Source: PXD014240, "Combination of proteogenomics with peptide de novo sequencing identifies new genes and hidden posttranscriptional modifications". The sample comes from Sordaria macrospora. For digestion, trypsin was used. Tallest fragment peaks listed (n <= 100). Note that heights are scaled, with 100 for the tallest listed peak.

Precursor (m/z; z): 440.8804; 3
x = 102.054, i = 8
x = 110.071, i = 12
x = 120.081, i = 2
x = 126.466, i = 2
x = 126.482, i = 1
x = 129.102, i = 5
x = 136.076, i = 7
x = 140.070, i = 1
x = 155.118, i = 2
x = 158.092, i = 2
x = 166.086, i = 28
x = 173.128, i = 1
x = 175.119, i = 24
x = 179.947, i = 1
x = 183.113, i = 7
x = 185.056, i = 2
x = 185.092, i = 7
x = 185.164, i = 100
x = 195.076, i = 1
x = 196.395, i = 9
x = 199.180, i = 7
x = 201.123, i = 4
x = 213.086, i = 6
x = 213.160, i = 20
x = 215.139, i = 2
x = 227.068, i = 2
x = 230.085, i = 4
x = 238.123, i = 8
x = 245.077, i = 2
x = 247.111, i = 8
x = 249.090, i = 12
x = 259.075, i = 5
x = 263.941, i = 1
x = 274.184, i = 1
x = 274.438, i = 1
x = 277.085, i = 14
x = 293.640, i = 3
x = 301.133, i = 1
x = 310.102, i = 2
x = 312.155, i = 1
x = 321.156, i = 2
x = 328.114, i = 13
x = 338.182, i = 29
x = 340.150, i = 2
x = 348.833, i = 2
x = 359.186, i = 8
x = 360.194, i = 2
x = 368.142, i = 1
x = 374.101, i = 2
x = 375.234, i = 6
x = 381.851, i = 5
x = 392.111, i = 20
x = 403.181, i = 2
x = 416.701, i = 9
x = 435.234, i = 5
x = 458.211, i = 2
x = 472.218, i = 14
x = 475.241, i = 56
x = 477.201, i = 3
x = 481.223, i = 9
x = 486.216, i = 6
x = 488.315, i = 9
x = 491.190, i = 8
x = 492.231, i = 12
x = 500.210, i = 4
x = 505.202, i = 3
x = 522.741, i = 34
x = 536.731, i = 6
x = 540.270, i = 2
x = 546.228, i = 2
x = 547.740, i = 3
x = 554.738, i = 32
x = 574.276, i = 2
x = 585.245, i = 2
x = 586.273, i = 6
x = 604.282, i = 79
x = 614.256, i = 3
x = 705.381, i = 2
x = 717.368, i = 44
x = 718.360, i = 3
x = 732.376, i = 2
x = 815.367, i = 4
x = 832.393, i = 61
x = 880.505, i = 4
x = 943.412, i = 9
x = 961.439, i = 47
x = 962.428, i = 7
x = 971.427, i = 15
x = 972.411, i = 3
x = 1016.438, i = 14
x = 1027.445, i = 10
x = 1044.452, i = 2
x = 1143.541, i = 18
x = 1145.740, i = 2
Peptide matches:
1. LVM[+15.9949]EDIEHYR (almost certain, 99%)
Elemental formula: C57H89N15O19S
Theoretical neutral mass: 1319.6180 Da
Explained intensity: 74%
Cleavages seen: 9 of 9
Protein match: Septin-type G domain-containing protein (SMACR_06002, A0A8S8ZEW2)
Observed mass: 1319.619 Da
Peaks accounted for: 102.054 is imm E, 110.071 is imm H, 136.076 is imm Y, 158.092 is y1-NH3, 175.119 is y1, 185.164 is a2, 213.160 is b2, 227.068 is internal-ED-H2O, 238.123 is y3 2+, 245.077 is internal-ED, 247.111 is internal-VM[+15.9949], 249.090 is internal-M[+15.9949]E-CO, 259.075 is internal-M[+15.9949]E-H2O, 277.085 is internal-M[+15.9949]E, 293.640 is y4-H2O 2+, 321.156 is y2-NH3, 338.182 is y2, 359.186 is y5 2+, 360.194 is b3, 374.101 is internal-M[+15.9949]ED-H2O, 392.111 is internal-M[+15.9949]ED, 403.181 is y9 3+, 416.701 is y6 2+, 458.211 is y3-NH3, 472.218 is y7-H2O 2+, 475.241 is y3, 481.223 is y7 2+, 492.231 is b8 2+, 522.741 is y8-CH4SO 2+, 540.270 is b5-CH4SO, 546.228 is y8-NH3 2+, 554.738 is y8 2+, 586.273 is y4-H2O, 604.282 is y4, 717.368 is y5, 815.367 is y6-NH3, 832.393 is y6, 961.439 is y7, 1143.541 is y9-CH4SO